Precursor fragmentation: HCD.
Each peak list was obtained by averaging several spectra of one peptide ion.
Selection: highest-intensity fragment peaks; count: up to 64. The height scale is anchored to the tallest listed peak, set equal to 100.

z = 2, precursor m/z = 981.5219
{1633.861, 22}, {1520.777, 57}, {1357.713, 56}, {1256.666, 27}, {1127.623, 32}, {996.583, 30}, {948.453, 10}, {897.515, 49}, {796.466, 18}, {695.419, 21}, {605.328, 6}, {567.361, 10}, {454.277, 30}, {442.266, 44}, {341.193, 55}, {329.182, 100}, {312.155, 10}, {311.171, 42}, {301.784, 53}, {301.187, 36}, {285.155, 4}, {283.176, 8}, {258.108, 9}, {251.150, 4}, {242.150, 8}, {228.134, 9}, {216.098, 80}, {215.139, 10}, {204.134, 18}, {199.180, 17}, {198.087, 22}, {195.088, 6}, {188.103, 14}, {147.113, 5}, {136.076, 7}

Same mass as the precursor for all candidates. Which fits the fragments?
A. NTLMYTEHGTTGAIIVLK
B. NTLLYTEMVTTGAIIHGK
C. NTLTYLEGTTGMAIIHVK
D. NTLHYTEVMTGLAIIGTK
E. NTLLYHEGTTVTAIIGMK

Chosen: B (NTLLYTEMVTTGAIIHGK). b and y ions matched to peaks: 4 for A, 18 for B, 6 for C, 4 for D and 8 for E.

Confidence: near certain, 99%
Identified fragments:
136.08: imm. Y
147.11: y1+
188.10: a2+
195.09: HG internal
198.09: b2-H2O+
204.13: y2+
215.14: TL internal
216.10: b2+
242.15: GAI internal
251.15: IH internal
301.19: a3+
311.17: b3-H2O+
312.16: b3-NH3+
329.18: b3+
341.19: y3+
442.27: b4+
454.28: y4+
567.36: y5+
605.33: b5+
695.42: y7+
796.47: y8+
897.52: y9+
948.45: b8-H2O+
996.58: y10+
1127.62: y11+
1256.67: y12+
1357.71: y13+
1520.78: y14+
1633.86: y15+